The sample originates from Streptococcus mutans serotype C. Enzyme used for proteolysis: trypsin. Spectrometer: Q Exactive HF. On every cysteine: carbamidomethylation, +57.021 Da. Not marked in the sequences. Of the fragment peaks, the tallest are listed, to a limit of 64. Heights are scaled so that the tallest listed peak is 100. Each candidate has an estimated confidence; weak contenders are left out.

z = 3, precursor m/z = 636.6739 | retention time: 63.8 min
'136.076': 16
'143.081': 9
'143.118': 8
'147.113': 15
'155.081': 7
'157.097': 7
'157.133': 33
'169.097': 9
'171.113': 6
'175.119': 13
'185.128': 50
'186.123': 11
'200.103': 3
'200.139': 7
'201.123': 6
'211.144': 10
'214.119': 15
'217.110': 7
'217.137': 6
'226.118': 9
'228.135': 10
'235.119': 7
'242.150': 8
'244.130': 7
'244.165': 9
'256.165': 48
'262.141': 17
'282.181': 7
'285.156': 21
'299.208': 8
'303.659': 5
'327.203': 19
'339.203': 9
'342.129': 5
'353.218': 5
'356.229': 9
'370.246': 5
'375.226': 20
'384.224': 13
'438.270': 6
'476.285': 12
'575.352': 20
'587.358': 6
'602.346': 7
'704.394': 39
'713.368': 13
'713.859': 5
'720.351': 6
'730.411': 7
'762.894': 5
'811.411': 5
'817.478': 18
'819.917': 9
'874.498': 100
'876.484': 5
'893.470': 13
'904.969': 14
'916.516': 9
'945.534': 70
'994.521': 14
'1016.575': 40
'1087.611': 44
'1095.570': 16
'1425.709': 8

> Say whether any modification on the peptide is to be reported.
No, nothing to report.

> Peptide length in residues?
A total of 17 residues.

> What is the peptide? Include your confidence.
VGLNVSDKTTYQNILDK (99%)

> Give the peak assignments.
| m/z | ion |
|---|---|
| 285.156 | int GLN |
| 375.226 | y_3+ |
| 327.203 | int LNV |
| 262.141 | y_2+ |
| 1095.570 | y_9+ |
| 136.076 | immonium Y |
| 147.113 | y_1+ |
| 904.969 | y_16++ |
| 994.521 | y_8+ |
| 713.368 | y_12++ |
| 893.470 | y_7+ |
| 384.224 | b_4+ |
| 356.229 | a_4+ |
| 819.917 | y_14++ |
| 1425.709 | y_12+ |
| 730.411 | y_6+ |
| 157.097 | b_2+ |
| 244.130 | y_2-H2O+ |
| 602.346 | y_5+ |
| 811.411 | y_14-NH3++ |
| 762.894 | y_13++ |

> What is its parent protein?
LTA synthase family protein (IGS65_003970, A0AAX1K4I7), residues 640 to 656; number of other genes with the same peptide: 1.

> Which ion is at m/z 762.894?
m/z 762.894 represents y_13++, namely the last 13 residues (VSDKTTYQNILDK), charge 2+.

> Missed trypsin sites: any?
Number missed: 1, directly after K8.

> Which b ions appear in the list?
b2 and b4.